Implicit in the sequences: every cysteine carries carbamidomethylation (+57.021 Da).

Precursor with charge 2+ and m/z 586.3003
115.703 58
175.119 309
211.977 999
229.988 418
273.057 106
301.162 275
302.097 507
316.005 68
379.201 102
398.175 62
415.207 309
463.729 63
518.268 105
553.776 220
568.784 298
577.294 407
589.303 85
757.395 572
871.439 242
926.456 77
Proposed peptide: GSRNPAAGSAGAR - 99%
Modified residues: none
Calculated mass: 1170.5854 Da
Bonds covered: 6 of 12
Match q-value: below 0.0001
From protein: Motility hub protein FimV (fimV, Q9HZA6)
Protein positions: 256-268
Neutral mass: 1170.586 Da
Residues whose order the peaks leave open: G1-R3, P5-A6, G8-G11
Ions assigned: 175.119 is y1, 301.162 is b3, 379.201 is y9^2, 398.175 is b4-NH3, 415.207 is b4, 463.729 is b11^2, 518.268 is y6, 577.294 is precursor-H2O^2, 589.303 is y7, 757.395 is y9, 871.439 is y10, 926.456 is b11

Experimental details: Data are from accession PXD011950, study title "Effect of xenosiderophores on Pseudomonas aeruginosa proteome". Organism: Pseudomonas aeruginosa PAO1. Experimental condition: strain: PAO1; material: cell lysate; medium: iron-starvation medium. Proteins were proteolysed with trypsin. The measurements were made on Q Exactive.